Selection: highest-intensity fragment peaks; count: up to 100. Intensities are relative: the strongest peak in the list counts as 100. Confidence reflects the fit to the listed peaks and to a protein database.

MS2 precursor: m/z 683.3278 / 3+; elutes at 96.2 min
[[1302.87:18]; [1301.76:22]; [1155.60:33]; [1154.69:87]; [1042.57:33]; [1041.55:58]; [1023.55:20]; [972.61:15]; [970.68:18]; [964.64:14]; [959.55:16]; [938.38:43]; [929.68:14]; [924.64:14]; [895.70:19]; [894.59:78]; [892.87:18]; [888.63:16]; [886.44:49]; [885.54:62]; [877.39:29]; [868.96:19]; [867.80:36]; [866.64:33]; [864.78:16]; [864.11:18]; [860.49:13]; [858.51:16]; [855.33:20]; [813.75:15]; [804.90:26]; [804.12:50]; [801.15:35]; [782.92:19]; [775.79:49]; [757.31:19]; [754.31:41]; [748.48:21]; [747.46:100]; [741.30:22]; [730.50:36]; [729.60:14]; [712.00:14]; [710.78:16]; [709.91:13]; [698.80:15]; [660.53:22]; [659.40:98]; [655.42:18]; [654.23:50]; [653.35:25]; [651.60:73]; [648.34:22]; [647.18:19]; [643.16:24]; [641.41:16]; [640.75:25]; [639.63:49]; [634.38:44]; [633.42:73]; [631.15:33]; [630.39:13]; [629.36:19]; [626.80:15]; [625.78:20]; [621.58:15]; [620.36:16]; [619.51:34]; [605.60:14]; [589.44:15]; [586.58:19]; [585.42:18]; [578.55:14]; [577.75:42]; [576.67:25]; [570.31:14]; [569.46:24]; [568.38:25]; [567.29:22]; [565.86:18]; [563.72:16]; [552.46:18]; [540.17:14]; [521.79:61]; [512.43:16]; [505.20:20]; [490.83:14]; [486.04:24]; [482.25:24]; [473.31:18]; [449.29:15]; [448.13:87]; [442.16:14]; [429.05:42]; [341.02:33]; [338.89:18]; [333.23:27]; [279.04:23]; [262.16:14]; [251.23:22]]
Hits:
  MFYGPGGPYALFAGK[+43.0058]DASR	90%
Mods: carbamylation on K15
Molecular formula: C94H134N24O26S
Precursor error: -0.3 ppm
Cleavages seen: 13 of 18
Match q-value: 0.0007
Fragment ions: a2 = 251.23 | y2 = 262.16 | y3 = 333.23 | y6 2+ = 338.89 | y4 or y8 2+ = 448.13 | b9 2+ = 486.04 | y10 2+ = 540.17 | a5 = 568.38 | b11 2+ = 577.75 | y5 = 619.51 | y5 iso1 = 620.36 | b12 2+ = 651.60 | b6 = 653.35 | y13 2+ = 698.80 | y7 = 747.46 | y7 iso1 = 748.48 | y15 2+ = 775.79 | b15 2+ = 801.15 | y16 2+ = 804.12 | b16 2+ = 858.51 | y17 2+ = 885.54 | y8 = 894.59 | y8 iso1 = 895.70 | b10-H2O = 1023.55 | b10 = 1041.55 | b10 iso1 = 1042.57 | b11 = 1154.69 | b11 iso1 = 1155.60 | b12 = 1301.76 | b12 iso1 = 1302.87

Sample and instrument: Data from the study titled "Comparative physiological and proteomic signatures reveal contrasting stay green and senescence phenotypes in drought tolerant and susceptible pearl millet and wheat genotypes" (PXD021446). Organisms in this study: Triticum aestivum and [Pennisetum] glaucum subsp. monodii. Comparative physiological and proteomic study of drought stress responses in drought-tolerant and susceptible genotypes of pearl millet (843-22B, ICTP8203) and wheat (White Fife, TRI 5630). Roots, leaves and seeds were collected from well-watered control and drought-stressed plants with four biological replicates per condition to define stay-green and senescence proteome signatures. Digestion: trypsin. Instrument: LTQ Orbitrap Elite; fragmentation: CID. The fragment scans are low resolution (about ±0.5 m/z).